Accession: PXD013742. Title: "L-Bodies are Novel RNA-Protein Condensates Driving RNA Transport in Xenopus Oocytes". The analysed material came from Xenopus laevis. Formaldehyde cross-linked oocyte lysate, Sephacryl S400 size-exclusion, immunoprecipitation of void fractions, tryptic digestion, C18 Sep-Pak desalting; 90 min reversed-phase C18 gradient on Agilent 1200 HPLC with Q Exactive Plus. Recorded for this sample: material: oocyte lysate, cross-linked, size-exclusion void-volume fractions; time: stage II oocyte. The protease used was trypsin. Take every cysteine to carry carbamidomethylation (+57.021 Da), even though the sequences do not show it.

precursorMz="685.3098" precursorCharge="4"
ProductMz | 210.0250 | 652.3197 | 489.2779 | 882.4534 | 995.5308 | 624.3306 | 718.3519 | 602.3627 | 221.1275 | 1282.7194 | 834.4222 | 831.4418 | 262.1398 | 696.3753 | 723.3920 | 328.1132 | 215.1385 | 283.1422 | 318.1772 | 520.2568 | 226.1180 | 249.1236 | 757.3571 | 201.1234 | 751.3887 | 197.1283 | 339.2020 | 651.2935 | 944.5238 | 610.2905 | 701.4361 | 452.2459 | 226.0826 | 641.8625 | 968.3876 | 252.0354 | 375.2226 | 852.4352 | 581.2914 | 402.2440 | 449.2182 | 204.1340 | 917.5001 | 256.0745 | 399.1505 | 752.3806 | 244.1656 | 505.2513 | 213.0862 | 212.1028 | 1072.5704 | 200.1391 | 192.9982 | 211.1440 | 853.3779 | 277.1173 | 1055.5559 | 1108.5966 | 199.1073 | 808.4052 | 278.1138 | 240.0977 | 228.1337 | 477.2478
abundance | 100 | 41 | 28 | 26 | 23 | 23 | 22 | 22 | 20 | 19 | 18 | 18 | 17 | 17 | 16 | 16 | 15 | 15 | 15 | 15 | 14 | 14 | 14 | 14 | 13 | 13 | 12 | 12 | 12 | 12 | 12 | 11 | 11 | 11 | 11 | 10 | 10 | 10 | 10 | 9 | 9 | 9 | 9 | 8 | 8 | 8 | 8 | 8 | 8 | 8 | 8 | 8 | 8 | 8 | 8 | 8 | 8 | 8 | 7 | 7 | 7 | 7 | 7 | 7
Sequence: SRGFGFVTFENVDDAKDAMMAMNGK
Assignment confidence: 90%
Formula: C117H180N32O38S3
Backbone bonds with an ion: 10 of 24
From protein: Cold-inducible RNA-binding protein A (cirbp-a, O93235)
Residues: 45-69
Observed mass: 2737.210 Da
Stretches of unproven order: S1-G5, F9-D17, A18-M19, G24-K25
Explained peaks:
204.1340 y2
318.1772 y3
449.2182 y4
520.2568 y5
651.2935 y6
853.3779 y8
505.2513 b5
652.3197 b6
751.3887 b7
852.4352 b8
834.4222 b8-H2O
723.3920 a7